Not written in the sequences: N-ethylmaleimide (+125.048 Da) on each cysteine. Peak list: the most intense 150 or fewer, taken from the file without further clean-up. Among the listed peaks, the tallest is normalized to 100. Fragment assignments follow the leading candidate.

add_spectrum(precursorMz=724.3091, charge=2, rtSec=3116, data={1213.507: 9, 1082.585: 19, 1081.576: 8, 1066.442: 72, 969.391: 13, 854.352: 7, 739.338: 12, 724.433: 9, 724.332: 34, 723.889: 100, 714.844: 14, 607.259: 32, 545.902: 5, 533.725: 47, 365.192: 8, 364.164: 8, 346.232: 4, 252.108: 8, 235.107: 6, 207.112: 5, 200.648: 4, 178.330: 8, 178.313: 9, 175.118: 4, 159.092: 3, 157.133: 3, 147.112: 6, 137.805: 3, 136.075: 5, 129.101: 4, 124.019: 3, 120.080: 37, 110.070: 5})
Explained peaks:
- 175.118: y1 +R
- 739.338: y6
- 969.391: y8 +DD
- 1066.442: y9 +P
- 533.725: y9(2+)
- 1213.507: y10 +F
- 607.259: y10(2+)
- 235.107: b2 +FS
- 364.164: b3-H2O
- 207.112: a2
- 120.080: Imm-F
- 136.075: Imm-Y
Likeliest peptide: FSFPDDGQYSER
Certainty: 0.99
Modified residues: none; Chemical formula: C64H86N16O23; Precursor error: -1.1 ppm; Share of listed intensity explained: 49%; Cleavages seen: 5 of 11; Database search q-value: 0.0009; Order not fixed by the main ion series: F1-S2, G7-E11

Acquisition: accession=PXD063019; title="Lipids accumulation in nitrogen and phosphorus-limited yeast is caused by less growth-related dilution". The study's record names Yarrowia lipolytica and Rhodotorula toruloides. Conditions of this sample: strain: IFO0880; material: cells; method: label-free data-dependent acquisition, Orbitrap Fusion Lumos. Protein cleavage by trypsin. Acquired with HCD fragmentation.